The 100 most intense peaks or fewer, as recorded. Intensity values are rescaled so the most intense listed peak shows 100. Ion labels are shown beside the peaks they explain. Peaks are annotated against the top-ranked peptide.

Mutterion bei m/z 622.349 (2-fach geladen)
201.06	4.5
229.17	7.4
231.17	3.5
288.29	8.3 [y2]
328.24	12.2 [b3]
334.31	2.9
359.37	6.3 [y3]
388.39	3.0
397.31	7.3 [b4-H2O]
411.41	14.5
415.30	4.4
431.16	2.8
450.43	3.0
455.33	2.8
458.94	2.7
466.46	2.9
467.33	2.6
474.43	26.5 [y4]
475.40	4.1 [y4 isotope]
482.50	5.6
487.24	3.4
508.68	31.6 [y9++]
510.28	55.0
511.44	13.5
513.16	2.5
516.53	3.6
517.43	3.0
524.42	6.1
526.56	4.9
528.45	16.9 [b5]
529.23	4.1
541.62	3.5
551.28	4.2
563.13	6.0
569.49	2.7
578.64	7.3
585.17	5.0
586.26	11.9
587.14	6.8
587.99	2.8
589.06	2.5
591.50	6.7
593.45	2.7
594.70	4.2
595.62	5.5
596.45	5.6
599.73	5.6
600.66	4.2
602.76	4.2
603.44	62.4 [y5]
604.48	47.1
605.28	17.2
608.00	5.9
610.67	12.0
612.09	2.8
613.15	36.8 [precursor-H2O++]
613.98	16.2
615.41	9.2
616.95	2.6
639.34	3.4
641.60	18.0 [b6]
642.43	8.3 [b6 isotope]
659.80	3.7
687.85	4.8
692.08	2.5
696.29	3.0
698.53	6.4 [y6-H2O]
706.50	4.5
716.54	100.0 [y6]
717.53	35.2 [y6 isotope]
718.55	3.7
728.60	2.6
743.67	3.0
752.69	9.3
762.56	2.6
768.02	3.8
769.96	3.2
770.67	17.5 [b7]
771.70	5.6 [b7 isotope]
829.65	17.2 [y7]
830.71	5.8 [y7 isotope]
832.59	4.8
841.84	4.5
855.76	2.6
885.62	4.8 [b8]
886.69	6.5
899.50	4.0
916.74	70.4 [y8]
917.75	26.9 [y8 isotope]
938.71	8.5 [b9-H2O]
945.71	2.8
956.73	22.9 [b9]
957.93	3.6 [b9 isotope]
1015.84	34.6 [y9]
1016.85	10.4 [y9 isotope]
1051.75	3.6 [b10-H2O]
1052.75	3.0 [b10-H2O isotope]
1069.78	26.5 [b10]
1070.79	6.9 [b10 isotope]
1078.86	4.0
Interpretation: DIVSILEDAIR
Assignment confidence: high
Theoretical neutral mass: 1242.6820 Da | Explained intensity: 59% | Cleavages seen: 9 of 10 | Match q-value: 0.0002 | Order not shown by the fragments: D1-I2

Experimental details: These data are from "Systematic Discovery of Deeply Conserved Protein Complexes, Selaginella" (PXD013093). Material from Selaginella moellendorffii was analysed. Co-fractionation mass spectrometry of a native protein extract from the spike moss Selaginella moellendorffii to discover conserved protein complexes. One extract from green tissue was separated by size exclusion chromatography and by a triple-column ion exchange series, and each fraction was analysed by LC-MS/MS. Sample details: run type: fraction series; material: green tissue; extract: native protein extract, size exclusion chromatography; fraction: SEC fraction 04. Peptides were produced with trypsin as the protease. Run on Orbitrap Fusion Lumos. Low-resolution MS/MS; allow 0.5 m/z on fragment masses.